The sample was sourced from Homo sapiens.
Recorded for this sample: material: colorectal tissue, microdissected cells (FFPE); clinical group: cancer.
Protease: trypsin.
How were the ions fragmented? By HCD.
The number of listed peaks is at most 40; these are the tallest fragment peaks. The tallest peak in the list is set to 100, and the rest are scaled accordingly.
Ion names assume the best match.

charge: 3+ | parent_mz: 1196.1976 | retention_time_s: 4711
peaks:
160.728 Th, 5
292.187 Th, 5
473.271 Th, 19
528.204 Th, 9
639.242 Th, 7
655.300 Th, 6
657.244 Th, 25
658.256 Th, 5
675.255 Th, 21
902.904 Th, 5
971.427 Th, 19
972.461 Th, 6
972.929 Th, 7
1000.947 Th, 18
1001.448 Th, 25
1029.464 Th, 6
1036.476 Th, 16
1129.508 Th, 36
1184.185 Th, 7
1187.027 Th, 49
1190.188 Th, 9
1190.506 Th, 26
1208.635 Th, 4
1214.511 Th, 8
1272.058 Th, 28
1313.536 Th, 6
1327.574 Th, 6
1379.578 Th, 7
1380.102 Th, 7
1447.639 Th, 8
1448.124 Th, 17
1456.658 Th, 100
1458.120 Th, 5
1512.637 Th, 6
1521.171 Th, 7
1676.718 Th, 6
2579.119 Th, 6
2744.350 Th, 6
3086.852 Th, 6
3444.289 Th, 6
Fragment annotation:
473.271 → y5
528.204 → b7-H2O
657.244 → b8-H2O
675.255 → b8
972.461 → y18++
1000.947 → y19++
1001.448 → y19++ iso1
1036.476 → y20++
1129.508 → y22++
1187.027 → y23++
1190.188 → parent-H2O+++
1190.506 → parent-NH3+++
1214.511 → b14
1272.058 → y25++
1327.574 → y26-NH3++
1447.639 → y29-H2O++
1448.124 → y29-NH3++
1456.658 → y29++
1521.171 → y30++
1676.718 → b35-NH3++
Top hit: SGGGTGEEPGSQGLN[+0.9840]GEAGPEDSTRETPSQENGPTAK
Reliability: 80%
Other possibilities: SGGGTGEEPGSQGLNGEAGPEDSTRETPSQEN[+0.9840]GPTAK (10%)
Neutral mass: 3585.571 Da